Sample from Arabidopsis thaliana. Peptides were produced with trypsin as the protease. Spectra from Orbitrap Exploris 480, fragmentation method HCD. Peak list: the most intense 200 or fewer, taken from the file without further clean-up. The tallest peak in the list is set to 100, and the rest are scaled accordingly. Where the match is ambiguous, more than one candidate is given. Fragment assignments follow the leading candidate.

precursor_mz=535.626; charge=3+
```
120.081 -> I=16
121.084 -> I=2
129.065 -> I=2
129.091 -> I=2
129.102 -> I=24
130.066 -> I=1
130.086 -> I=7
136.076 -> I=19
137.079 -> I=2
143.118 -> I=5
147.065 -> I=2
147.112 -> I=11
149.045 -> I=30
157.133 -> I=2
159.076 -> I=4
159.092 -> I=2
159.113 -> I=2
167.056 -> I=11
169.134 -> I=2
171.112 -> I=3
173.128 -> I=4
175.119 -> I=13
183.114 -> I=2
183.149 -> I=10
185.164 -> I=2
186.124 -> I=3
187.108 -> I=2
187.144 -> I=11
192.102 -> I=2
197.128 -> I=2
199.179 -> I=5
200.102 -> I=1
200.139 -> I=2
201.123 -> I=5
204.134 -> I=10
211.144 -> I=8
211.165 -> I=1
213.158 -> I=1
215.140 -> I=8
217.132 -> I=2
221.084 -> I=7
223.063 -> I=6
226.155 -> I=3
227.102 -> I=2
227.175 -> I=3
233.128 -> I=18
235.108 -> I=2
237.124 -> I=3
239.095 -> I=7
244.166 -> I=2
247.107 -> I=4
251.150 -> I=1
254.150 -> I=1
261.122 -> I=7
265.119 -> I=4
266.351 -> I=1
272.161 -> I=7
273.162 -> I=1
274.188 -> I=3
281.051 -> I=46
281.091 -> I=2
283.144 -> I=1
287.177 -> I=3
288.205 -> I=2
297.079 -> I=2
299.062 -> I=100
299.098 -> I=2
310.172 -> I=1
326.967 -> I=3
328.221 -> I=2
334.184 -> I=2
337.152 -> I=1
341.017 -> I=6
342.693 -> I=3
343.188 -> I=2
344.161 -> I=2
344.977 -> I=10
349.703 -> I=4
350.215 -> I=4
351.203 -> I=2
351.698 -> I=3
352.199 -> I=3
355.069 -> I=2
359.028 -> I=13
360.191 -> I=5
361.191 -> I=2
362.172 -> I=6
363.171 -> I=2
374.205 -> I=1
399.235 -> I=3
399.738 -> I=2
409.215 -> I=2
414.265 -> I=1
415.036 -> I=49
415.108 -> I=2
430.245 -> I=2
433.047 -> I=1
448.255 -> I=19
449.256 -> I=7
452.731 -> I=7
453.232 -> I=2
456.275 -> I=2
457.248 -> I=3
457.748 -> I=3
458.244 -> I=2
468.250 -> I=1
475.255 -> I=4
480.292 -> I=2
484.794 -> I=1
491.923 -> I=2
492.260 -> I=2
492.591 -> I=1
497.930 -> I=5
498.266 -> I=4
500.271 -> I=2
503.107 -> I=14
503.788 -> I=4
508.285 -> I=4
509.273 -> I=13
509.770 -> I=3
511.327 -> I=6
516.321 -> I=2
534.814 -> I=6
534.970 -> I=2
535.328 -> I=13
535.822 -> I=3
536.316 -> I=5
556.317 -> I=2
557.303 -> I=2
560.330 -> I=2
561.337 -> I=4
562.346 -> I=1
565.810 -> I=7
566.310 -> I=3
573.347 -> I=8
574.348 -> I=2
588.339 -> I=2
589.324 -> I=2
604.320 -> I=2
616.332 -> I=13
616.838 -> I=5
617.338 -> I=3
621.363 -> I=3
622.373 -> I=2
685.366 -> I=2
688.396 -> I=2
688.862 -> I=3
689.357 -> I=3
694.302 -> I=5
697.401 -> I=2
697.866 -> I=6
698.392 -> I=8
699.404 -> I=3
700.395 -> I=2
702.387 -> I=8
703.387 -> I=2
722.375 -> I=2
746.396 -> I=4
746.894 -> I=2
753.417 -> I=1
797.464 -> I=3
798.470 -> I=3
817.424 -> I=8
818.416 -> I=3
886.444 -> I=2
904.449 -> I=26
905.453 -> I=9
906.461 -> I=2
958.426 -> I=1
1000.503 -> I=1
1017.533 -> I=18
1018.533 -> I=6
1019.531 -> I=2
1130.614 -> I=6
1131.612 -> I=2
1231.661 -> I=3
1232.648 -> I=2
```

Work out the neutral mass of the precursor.
1603.856 Da; that is (m/z − 1.00728) times 3.

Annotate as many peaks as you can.
  175.119 y1+ +R
  274.188 y2+ +V
  516.321 y4+ +NK
  573.347 y5+ +G
  287.177 y5++
  702.387 y6+ +E
  351.698 y6++
  817.424 y7+ +D
  409.215 y7++
  904.449 y8+ +S
  452.731 y8++
  1017.533 y9+ +L
  509.273 y9++
  1130.614 y10+ +L
  565.810 y10++
  1231.661 y11+ +T
  616.332 y11++
  697.866 y12++ +Y
  746.396 y13++ +P
  497.930 y13+++
  211.144 b2+ +LP
  374.205 b3+ +Y
  475.255 b4+ +T
  588.339 b5+ +L
  556.317 y5-NH3+
  685.366 y6-NH3+
  342.693 y6-H2O++
  343.188 y6-NH3++
  886.444 y8-H2O+
  1000.503 y9-NH3+
  500.271 y9-H2O++
  557.303 y10-NH3++
  688.862 y12-H2O++
  457.248 b4-H2O+
  183.149 a2+
  328.221 internal TLL
  344.161 internal PYT-H2O
  362.172 internal PYT
  399.235 internal GNKV
  136.076 Imm-Y
  137.079 Imm-Y M+1
  352.199 y6++ M+1
  453.232 y8++ M+1
  498.266 y13+++ M+1
  509.770 y9++ M+1
  566.310 y10++ M+1
  574.348 y5+ M+1
  616.838 y11++ M+1
  617.338 y11++ M+2
  703.387 y6+ M+1
  746.894 y13++ M+1
  905.453 y8+ M+1
  906.461 y8+ M+2
  1018.533 y9+ M+1
  1019.531 y9+ M+2
  1131.612 y10+ M+1

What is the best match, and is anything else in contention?
LPYTLLSDEGNKVR [0.99]
Looks chimeric with: TGIVHIPFGK, charge 2, m/z 534.81; its peaks: y1+ 147.112, b2+ 159.076, y2+ 204.134, b3+ 272.161, y3+ 351.203, y4+ 448.255, b5+ 508.285, y5+ 561.337, y7+ 797.464